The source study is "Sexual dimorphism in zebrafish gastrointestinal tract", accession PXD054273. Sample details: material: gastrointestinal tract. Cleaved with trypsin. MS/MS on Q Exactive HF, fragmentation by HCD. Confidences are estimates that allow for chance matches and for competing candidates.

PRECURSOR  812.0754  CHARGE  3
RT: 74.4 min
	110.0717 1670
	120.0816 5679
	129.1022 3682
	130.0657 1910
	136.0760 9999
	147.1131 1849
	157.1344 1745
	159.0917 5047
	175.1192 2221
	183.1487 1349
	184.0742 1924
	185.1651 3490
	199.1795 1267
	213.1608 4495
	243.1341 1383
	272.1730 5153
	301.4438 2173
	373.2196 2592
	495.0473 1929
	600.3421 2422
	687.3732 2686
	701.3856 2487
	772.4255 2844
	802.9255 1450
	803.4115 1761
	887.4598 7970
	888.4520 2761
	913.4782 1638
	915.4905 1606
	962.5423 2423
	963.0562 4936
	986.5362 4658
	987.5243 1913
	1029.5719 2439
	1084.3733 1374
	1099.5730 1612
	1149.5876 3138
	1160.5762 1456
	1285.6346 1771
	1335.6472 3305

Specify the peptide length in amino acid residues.
Peptide length = 22 residues.

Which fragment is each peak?
136.0760 imm Y, 159.0917 imm W, 175.1192 y1, 185.1651 a2, 213.1608 b2, 272.1730 y2, 373.2196 y3, 600.3421 y5, 701.3856 y6, 772.4255 y7, 887.4598 y8, 913.4782 b9, 986.5362 y9, 1099.5730 b10, 1149.5876 y10, 1285.6346 b12, 1335.6472 y12

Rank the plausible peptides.
LVIGGEAC(cam)LWGEYVDATNLTPR
Conf.: 99%

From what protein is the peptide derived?
Beta-hexosaminidase (hexb, A0A8M2BJ34), residues 464 to 485.

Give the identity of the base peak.
The peak at m/z 136.0760 is imm Y: the immonium ion of tyrosine.

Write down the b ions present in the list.
b2, b9, b10 and b12.

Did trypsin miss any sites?
No, none.